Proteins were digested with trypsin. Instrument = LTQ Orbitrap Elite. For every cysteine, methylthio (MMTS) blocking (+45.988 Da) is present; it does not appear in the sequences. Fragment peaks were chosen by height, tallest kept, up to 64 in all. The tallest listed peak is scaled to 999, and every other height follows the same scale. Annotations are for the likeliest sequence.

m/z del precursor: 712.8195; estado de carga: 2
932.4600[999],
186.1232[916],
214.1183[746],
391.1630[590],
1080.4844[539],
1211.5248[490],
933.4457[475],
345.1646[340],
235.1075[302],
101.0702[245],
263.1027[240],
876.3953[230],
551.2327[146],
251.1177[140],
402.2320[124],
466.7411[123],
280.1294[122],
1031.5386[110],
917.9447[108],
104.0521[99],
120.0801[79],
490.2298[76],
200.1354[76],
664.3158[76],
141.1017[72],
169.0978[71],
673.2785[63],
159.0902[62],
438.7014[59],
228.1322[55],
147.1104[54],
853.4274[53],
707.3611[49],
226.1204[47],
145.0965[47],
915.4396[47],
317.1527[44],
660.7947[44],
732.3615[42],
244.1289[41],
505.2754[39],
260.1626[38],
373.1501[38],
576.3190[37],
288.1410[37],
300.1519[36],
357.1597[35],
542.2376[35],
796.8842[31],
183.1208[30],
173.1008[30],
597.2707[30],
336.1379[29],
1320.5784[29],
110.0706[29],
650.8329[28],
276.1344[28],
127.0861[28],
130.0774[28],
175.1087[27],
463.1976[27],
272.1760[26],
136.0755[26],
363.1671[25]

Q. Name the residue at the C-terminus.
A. Lysine, K.

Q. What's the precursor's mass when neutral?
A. Take the m/z, subtract 1.00728, multiply what remains by 2, and you get 1423.624 Da.

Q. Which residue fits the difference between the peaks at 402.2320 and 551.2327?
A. A gap of 149.0007 fits cysteine (C) with methylthio (MMTS) blocking, residue mass 148.9969.

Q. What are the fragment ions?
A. 186.1232 is a2 | 214.1183 is b2 | 1080.4844 is y10 | 1211.5248 is y11 | 876.3953 is y8 | 551.2327 is y5 | 402.2320 is y4 | 104.0521 is immonium M | 120.0801 is immonium F | 664.3158 is y6 | 438.7014 is y8^2 | 147.1104 is y1 | 336.1379 is int(MFG)

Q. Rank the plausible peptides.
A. NVMFGPDICGPTK 99%

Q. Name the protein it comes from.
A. Calreticulin (crt, Q0VJ74), residues 126 to 138.